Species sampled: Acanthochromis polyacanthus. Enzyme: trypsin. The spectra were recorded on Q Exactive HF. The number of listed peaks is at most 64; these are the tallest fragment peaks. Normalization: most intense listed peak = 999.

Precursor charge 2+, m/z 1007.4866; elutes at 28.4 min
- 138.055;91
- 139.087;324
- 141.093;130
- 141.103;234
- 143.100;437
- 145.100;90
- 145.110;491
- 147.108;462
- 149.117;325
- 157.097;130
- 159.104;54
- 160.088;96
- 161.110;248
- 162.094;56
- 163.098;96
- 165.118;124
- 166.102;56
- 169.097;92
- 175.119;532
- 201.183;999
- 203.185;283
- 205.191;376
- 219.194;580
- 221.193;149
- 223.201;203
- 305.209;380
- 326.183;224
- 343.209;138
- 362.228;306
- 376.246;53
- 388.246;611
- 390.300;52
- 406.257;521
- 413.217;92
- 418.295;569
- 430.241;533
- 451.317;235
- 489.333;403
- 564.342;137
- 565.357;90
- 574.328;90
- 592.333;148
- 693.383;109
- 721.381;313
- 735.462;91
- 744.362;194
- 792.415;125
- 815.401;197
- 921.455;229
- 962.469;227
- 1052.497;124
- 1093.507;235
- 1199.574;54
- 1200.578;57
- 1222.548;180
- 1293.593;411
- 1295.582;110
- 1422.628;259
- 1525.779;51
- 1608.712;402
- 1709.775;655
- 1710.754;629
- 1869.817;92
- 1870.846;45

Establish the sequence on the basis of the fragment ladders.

The precursor, m/z 1007.4866 with charge state 2+, has neutral mass 2012.959 Da.

y series, read from the C-terminus, starting from water plus a proton (19.018):
y1 175.119: +156.101 = R
y3 343.209: +168.090 = tentatively A + P, order unknown
y4 430.241: +87.032 = S
y 744.362: +314.121 = tentatively Q + W, order unknown
y 815.401: +71.039 = A
y 962.469: +147.068 = F
y 1093.507: +131.038 = M
y 1222.548: +129.041 = E
y 1293.593: +71.045 = A
y 1422.628: +129.035 = E
y 1608.712: +186.084 = W
Last y ion to whole peptide (MH+): 405.25 = T with the terminal +304.21

The b ions, taken from the N-terminus, build up from a proton (1.007):
b1 406.257: +405.250 = T with the terminal +304.21
b2 592.333: +186.076 = W
b3 721.381: +129.048 = E
b4 792.415: +71.034 = A
b5 921.455: +129.040 = E
b6 1052.497: +131.042 = M
b7 1199.574: +147.077 = F

Combined: (+304.21)-TWEAEMFA(314.121 Da)S(168.090 Da)R. These steps give only the mass of each gap.

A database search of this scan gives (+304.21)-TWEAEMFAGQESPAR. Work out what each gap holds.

314.121: GQE, 314.123 by calculation
168.090: PA, 168.090 by calculation
Peptide mass: 2012.957 Da (calculated).

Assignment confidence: 99%
Ions assigned: 175.119 is y1 | 326.183 is y3-17 | 343.209 is y3 | 406.257 is b1 | 413.217 is y4-17 | 430.241 is y4 | 564.342 is a2 | 574.328 is b2-18 | 592.333 is b2 | 693.383 is a3 | 721.381 is b3 | 744.362 is y7 | 792.415 is b4 | 815.401 is y8 | 921.455 is b5 | 962.469 is y9 | 1052.497 is b6 | 1093.507 is y10 | 1199.574 is b7 | 1200.578 is b7 M+1 | 1222.548 is y11 | 1293.593 is y12 | 1422.628 is y13 | 1608.712 is y14